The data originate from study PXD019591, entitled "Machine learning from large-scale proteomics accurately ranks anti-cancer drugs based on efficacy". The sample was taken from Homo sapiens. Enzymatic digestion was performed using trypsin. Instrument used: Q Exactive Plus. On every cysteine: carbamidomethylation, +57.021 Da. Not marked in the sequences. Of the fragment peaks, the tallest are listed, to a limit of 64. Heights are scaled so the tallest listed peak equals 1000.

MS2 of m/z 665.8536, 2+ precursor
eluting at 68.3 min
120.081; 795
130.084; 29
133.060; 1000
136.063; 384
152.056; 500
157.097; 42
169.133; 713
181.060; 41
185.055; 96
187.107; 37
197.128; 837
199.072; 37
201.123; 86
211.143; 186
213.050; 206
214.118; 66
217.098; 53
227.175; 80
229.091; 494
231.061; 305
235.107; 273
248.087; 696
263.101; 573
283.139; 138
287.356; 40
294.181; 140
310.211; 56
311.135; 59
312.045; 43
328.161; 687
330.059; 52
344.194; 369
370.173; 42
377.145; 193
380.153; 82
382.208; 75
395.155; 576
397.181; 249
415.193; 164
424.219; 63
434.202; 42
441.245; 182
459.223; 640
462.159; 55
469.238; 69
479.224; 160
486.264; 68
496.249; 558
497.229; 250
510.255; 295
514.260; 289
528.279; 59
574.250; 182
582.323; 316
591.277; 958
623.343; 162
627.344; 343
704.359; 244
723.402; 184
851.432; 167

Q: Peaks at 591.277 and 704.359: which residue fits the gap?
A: Observed 113.082, residue mass 113.084, matched to leucine or isoleucine (L/I).

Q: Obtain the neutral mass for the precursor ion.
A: 1329.693 Da = 2 × (m/z − 1.00728).

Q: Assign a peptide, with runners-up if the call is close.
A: ISVNNVLPVFDN
Match confidence: near certain
Other contenders: -

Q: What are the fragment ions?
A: 133.060 y1; 248.087 y2; 395.155 y3; 591.277 y5; 704.359 y6; 201.123 b2; 528.279 b5; 627.344 b6; 231.061 y2-NH3; 377.145 y3-H2O; 574.250 y5-NH3; 723.402 b7-NH3; 310.211 internal VLP; 328.161 internal VNN; 344.194 internal PVF; 415.193 internal SVNN; 441.245 internal NNVL; 459.223 internal PVFD; 120.081 F immonium